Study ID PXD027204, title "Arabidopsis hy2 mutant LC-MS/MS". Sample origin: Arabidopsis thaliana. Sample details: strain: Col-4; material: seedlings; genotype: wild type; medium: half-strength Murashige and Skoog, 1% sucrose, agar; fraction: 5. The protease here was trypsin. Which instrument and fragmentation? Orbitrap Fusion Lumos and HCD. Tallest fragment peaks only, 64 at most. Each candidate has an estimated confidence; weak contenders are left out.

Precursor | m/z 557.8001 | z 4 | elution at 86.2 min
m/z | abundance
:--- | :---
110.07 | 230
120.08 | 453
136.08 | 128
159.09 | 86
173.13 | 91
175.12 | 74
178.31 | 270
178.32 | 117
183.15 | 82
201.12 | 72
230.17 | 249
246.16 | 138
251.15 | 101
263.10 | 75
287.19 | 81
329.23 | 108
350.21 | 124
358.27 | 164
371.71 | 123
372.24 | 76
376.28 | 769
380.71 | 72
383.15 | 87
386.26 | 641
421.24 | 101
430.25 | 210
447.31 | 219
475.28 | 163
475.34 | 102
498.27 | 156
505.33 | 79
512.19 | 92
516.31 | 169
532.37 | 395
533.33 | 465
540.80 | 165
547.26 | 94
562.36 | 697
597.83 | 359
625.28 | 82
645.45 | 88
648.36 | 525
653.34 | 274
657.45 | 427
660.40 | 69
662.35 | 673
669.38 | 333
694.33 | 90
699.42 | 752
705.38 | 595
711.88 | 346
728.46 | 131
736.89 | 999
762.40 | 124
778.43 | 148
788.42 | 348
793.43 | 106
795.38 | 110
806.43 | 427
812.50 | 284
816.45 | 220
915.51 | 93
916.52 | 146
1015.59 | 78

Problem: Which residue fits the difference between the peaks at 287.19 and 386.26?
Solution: Subtraction gives 99.07, which matches the residue mass of valine (V) (99.07).

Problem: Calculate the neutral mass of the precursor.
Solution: 2227.171 Da, found by subtracting 1.00728 from the m/z and multiplying the difference by 4.

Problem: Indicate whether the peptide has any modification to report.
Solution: Yes, the peptide bears a TMT 6/10/11-plex tag on the N-terminus and a TMT 6/10/11-plex tag on K15.

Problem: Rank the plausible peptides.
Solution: [TMT6plex]-GVFDGTVENMHLHWK[TMT6plex] (99%)

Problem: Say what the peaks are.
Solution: [(110.07, "imm(H)"), (120.08, "imm(F)"), (159.09, "imm(W)"), (173.13, "internal-TV-CO"), (201.12, "internal-TV"), (230.17, "cleaved tag"), (251.15, "internal-HL"), (263.10, "internal-FD"), (287.19, "b1"), (350.21, "y3++"), (358.27, "a2"), (376.28, "y1"), (383.15, "internal-NMH"), (386.26, "b2"), (475.28, "y5++"), (505.33, "a3"), (512.19, "internal-ENMH"), (533.33, "b3"), (540.80, "y6++"), (562.36, "y2"), (597.83, "y7++"), (648.36, "b4"), (653.34, "y8-H2O++"), (662.35, "y8++"), (699.42, "y3"), (705.38, "b5"), (711.88, "y9++"), (762.40, "y10++"), (778.43, "a6"), (788.42, "b6-H2O"), (806.43, "b6"), (812.50, "y4")]
Another precursor seems to contribute: [TMT6plex]-AAPAEFVVPLAK[TMT6plex], 3+, precursor 557.68. Ions: b2 372.24, y2 447.31, y4 657.45, b5 669.38, b6 816.45, b7 915.51